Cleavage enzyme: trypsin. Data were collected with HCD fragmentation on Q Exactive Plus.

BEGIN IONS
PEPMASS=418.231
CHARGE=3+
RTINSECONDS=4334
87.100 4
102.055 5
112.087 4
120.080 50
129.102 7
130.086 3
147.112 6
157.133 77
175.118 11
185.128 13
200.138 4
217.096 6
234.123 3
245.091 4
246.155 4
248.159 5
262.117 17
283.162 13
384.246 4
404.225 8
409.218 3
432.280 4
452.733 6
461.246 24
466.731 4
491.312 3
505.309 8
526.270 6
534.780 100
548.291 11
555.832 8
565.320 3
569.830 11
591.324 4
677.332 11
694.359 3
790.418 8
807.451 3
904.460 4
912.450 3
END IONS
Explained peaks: 175.118 is y1 +R, 246.155 is y2 +A, 565.320 is y4 +YR, 283.162 is y4²⁺, 694.359 is y5 +E, 807.451 is y6 +L, 404.225 is y6²⁺, 461.246 is y7²⁺ +N, 534.780 is y8²⁺ +F, 591.324 is y9²⁺ +I, 185.128 is b2 +AI, 384.246 is y3-H2O, 548.291 is y4-NH3, 677.332 is y5-NH3, 790.418 is y6-NH3, 904.460 is y7-NH3, 452.733 is y7-NH3²⁺, 526.270 is y8-NH3²⁺, 157.133 is a2, 234.123 is int(FN-CO), 262.117 is int(FN), 102.055 is immonium E, 112.087 is immonium R-NH3, 120.080 is immonium F
Ranking:
1) AIFNLEYRAR (high)
Modified residues: none | Chemical formula: C57H89N17O15 | Share of listed intensity explained: 83% | Order taken from the database: Y7-R8